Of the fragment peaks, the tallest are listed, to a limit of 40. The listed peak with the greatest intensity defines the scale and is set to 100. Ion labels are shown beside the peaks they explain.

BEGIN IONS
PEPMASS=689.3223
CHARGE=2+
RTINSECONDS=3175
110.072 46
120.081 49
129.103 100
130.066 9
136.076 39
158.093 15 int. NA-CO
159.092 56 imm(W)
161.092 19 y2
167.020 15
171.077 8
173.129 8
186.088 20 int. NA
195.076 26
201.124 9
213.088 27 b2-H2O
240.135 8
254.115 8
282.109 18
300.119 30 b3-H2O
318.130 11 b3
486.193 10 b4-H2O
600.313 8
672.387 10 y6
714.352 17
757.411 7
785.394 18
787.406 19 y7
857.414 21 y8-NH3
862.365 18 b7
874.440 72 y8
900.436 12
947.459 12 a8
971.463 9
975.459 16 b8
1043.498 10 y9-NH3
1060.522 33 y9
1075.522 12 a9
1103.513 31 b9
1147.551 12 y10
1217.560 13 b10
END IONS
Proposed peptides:
1) [Acetyl]-STSWSDRLQNAA: 99%
Formula: C57H88N18O22 | Monoisotopic mass: 1376.6321 Da | Error: -1.5 ppm | Bonds covered: 9 of 11 | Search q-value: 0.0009 | Species: Homo sapiens | Stretches of unproven order: S1-T2

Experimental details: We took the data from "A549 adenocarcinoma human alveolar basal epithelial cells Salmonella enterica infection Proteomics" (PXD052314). The study's record names Escherichia coli and Homo sapiens. Sample details: strain: A549; material: cells. Enzyme field: none; sample not digested. Instrument = Orbitrap Exploris 480; fragmentation = HCD.